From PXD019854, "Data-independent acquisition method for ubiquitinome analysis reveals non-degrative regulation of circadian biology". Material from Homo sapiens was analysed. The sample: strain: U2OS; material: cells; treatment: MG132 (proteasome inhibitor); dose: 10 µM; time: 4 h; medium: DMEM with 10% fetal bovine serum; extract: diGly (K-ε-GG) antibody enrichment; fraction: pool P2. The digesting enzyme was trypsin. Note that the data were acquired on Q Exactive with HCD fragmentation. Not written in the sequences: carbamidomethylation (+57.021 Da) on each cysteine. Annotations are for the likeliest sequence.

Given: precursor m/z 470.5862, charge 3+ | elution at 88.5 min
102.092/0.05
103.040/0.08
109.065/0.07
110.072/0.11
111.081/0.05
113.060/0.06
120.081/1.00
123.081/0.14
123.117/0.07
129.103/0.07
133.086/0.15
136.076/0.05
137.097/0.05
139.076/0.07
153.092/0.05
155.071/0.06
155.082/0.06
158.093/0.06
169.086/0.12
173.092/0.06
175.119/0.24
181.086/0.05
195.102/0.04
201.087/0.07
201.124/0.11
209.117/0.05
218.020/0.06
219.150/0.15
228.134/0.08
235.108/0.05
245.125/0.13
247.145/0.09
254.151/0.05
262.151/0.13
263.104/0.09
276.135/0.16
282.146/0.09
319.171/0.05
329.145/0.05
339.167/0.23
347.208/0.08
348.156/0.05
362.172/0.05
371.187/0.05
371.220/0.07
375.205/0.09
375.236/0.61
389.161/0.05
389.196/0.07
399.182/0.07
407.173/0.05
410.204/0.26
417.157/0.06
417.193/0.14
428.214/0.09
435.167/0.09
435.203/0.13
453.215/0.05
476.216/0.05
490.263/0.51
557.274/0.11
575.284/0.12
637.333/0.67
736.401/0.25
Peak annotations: 175.119: y1, 262.151: y2, 375.236: y3, 490.263: y4, 637.333: y5, 319.171: y5^2, 736.401: y6, 201.087: b2, 428.214: b5, 575.284: b6, 158.093: y1-NH3, 245.125: y2-NH3, 282.146: b3-H2O, 339.167: b4-H2O, 410.204: b5-H2O, 557.274: b6-H2O, 173.092: a2, 201.124: IS internal, 219.150: FV-CO internal, 228.134: AVG internal, 235.108: FD-CO internal, 247.145: FV internal, 263.104: FD internal, 276.135: GAF internal, 362.172: VFD internal, 375.205: VGAF internal, 120.081: imm. F
Proposed peptides:
1) EAVGAFVVFDISR [near certain]
Molecular formula: C65H100N16O19
Theoretical neutral mass: 1408.7351 Da
Error: +1.2 ppm
Explained intensity: 68%
Bond coverage: 9 of 12
Organism: Homo sapiens
Precursor neutral mass: 1408.737 Da